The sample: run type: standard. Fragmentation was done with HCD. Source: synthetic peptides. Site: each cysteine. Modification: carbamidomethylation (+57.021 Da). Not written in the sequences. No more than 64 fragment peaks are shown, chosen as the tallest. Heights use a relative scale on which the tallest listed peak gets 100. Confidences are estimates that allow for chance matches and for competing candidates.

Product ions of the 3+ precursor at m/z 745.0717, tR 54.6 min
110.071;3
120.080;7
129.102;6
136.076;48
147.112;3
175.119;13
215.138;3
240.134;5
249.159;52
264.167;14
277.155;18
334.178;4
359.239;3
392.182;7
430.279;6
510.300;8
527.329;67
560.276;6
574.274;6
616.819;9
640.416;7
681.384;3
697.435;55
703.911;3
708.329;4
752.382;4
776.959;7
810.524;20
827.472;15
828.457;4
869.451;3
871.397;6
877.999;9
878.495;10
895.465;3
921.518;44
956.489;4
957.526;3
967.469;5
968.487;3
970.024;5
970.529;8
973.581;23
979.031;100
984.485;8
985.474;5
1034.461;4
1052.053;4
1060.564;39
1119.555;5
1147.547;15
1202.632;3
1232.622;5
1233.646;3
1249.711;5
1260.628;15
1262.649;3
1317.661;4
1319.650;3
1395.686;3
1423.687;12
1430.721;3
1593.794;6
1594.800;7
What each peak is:
175.119 y1+ +R
359.239 y3+ +AL
430.279 y4+ +A
527.329 y5+ +P
264.167 y5++
640.416 y6+ +L
697.435 y7+ +G
810.524 y8+ +L
973.581 y9+ +Y
776.959 y13++
827.472 y14++ +T
877.999 y15++ +T
921.518 y16++ +S
979.031 y17++ +D
1060.564 y18++ +Y
277.155 b2+ +IY
392.182 b3+ +D
984.485 b8+
1147.547 b9+ +Y
574.274 b9++
1260.628 b10+ +I
1423.687 b11+ +Y
1593.794 b13+ +LG
510.300 y5-NH3+
970.024 y17-H2O++
970.529 y17-NH3++
1052.053 y18-NH3++
249.159 a2+
956.489 a8+
1395.686 a11+
240.134 int PAA
334.178 int YLG
120.080 F immonium
136.076 Y immonium
878.495 y15++ 13C
1594.800 b13+ 13C
Best match: IYDSTTFRYIYLGLPAALR
Match probability: 99%
Modified residues: none
Molecular formula: C106H161N25O28
Calculated monoisotopic mass: 2232.1943 Da
Error: -0.5 ppm
Intensity explained: 86%
Precursor neutral mass: 2232.193 Da
Residues the ladder does not order: F7-R8, A17-L18